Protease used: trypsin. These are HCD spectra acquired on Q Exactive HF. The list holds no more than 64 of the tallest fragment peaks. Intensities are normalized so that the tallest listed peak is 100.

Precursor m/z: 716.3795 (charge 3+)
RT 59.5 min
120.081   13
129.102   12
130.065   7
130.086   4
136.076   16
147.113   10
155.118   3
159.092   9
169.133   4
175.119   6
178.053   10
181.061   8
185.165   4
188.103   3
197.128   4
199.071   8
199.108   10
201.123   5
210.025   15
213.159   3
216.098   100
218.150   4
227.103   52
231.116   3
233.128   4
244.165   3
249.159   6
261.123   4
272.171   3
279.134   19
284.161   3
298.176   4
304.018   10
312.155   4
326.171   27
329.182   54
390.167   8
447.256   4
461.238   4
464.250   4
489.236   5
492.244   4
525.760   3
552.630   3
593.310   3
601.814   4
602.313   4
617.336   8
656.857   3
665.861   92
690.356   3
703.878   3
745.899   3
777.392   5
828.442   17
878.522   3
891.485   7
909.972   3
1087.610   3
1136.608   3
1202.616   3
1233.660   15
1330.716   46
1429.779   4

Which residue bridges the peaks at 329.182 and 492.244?
The spacing comes out at 163.062. That corresponds to tyrosine (Y), residue mass 163.063.

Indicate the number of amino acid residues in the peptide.
18 residues.

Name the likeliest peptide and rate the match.
SQLYPEVPPEEFRPFLAK
Probability: 99%

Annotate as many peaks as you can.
{"y1 +K": 147.113, "y2 +A": 218.150, "y7": 878.522, "y9 +EE": 1136.608, "y10 +P": 1233.660, "y10++": 617.336, "y11 +P": 1330.716, "y11++": 665.861, "y12 +V": 1429.779, "y14++ +PE": 828.442, "y15++ +Y": 909.972, "b2 +SQ": 216.098, "b3 +L": 329.182, "b4 +Y": 492.244, "y1-H2O": 129.102, "y1-NH3": 130.086, "y2-NH3": 201.123, "y11-H2O++": 656.857, "b2-NH3": 199.071, "b3-NH3": 312.155, "a2": 188.103, "a4": 464.250, "internal VP-CO": 169.133, "internal VP": 197.128, "internal PE-CO": 199.108, "internal PE": 227.103, "internal YP-CO": 233.128, "internal YP": 261.123, "internal PEV": 326.171, "internal YPE": 390.167, "internal YPEV": 489.236, "Imm-F": 120.081, "Imm-Y": 136.076}

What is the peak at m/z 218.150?
The peak at m/z 218.150 comes from y2, that is, the last 2 residues (AK), charge 1+.

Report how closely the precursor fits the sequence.
Compared with the calculated m/z (716.3772), the error amounts to +3.2 ppm.

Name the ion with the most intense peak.
It is b2 at m/z 216.098: the first 2 residues (SQ), charge 1+.